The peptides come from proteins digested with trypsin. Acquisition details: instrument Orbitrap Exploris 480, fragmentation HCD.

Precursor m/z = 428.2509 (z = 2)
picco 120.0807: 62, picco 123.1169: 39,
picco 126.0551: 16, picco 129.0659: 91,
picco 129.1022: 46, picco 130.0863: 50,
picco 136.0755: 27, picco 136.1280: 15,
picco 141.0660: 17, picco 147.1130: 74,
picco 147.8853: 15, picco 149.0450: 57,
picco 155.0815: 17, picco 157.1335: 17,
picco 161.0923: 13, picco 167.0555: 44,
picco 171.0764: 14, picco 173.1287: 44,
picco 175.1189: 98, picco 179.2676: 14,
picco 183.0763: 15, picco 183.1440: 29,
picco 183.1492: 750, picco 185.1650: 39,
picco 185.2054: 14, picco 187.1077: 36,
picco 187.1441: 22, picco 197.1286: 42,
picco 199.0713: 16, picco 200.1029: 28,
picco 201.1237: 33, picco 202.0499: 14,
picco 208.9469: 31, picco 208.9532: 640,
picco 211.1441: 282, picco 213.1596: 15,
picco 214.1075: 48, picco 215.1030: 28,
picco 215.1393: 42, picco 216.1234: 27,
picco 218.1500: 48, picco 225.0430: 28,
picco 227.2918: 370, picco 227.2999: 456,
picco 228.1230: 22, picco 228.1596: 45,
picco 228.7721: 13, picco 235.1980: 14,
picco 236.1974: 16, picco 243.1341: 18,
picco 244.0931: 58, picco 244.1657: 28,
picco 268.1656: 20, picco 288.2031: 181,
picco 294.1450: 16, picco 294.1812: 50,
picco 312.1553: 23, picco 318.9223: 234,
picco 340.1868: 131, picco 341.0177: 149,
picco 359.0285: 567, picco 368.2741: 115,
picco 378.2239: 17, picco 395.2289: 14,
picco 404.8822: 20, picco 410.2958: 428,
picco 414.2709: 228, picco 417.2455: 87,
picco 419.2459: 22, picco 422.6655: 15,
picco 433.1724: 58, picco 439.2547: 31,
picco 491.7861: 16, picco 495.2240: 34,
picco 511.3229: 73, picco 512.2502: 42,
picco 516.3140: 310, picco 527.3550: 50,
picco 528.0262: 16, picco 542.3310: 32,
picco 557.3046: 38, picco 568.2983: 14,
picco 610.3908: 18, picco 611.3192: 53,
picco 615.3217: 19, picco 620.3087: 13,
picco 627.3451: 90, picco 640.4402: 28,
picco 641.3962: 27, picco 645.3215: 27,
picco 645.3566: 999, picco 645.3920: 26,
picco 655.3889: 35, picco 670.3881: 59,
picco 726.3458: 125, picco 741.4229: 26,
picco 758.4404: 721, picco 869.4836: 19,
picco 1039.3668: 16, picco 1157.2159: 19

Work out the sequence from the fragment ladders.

For precursor m/z 428.2509 and charge 2+: neutral mass 854.487 Da.

y series, C-terminal end first, starting from the mass of water plus a proton (19.018):
y1 175.1189: +156.1011 = R
y2 288.2031: +113.0842 = L/I
y3 417.2455: +129.0424 = E
y4 516.3140: +99.0685 = V
y5 645.3566: +129.0426 = E
y6 758.4404: +113.0838 = L/I
From the final y ion to the whole peptide (MH+): 97.05 = P

We read the b series from the N-terminus, starting from a proton (1.007):
b2 211.1441: +210.1368 = a mass that would fit L/I + P
b3 340.1868: +129.0427 = E
b4 439.2547: +99.0679 = V
b5 568.2983: +129.0436 = E
Remaining mass between the last b ion and MH+ - H2O: 269.19 = a mass that would fit L/I + R

PLEVELR is the matched peptide, and its calculated mass is 854.486 Da. Telling L from I takes more than these masses.

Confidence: confident
Peak annotations:
| m/z | ion |
|---|---|
| 175.1189 | y1 |
| 183.1492 | a2 |
| 211.1441 | b2 |
| 288.2031 | y2 |
| 340.1868 | b3 |
| 417.2455 | y3 |
| 419.2459 | prec-18^2+ |
| 439.2547 | b4 |
| 516.3140 | y4 |
| 568.2983 | b5 |
| 627.3451 | y5-18 |
| 645.3566 | y5 |
| 758.4404 | y6 |